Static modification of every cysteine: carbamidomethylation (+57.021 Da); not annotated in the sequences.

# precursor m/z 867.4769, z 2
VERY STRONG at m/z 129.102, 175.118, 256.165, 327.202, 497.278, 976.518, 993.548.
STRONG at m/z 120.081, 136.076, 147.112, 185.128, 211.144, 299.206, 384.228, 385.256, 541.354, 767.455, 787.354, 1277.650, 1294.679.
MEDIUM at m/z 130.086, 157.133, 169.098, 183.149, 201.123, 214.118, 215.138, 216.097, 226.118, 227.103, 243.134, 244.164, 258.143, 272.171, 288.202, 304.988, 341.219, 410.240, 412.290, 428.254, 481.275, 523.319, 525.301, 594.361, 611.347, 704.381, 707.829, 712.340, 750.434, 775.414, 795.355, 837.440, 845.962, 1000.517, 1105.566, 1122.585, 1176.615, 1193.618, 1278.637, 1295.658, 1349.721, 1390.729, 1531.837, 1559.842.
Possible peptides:
#1 LAAALTAEPEPERPLR: 99%
Explained intensity: 62% | Source protein: Adenylyltransferase and sulfurtransferase MOCS3 (Mocs3, A2BDX3) | Residues: 28-43 | Species: Mus musculus | Observed mass: 1732.939 Da | Stretches of unproven order: L1-A2, T6-A7, P9-E10, P11-E12
Fragment matches: 157.133 (a2) | 175.118 (y1) | 183.149 (int(PL-28)) | 185.128 (b2) | 211.144 (int(PL)) | 214.118 (int(AAA)) | 215.138 (int(LT)) | 227.103 (int(EP)) | 256.165 (b3) | 288.202 (y2) | 299.206 (a4) | 327.202 (b4) | 385.256 (y3) | 497.278 (y8^2) | 523.319 (b6-18) | 541.354 (y4) | 594.361 (b7-18) | 704.381 (y12^2) | 750.434 (y6-17) | 767.455 (y6) | 775.414 (y14^2) | 976.518 (y8-17) | 993.548 (y8) | 1105.566 (y9-17) | 1122.585 (y9) | 1193.618 (b12) | 1277.650 (y11-17) | 1294.679 (y11) | 1349.721 (b13) | 1390.729 (y12-17) | 1531.837 (y14-18) | 1559.842 (b15)

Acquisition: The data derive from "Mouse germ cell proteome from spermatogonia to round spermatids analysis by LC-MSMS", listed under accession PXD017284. The specimen is from Mus musculus. Experimental condition: material: male germ cells; fraction: fraction 1. The sample was digested using trypsin. Run on Q Exactive HF, fragmented with HCD.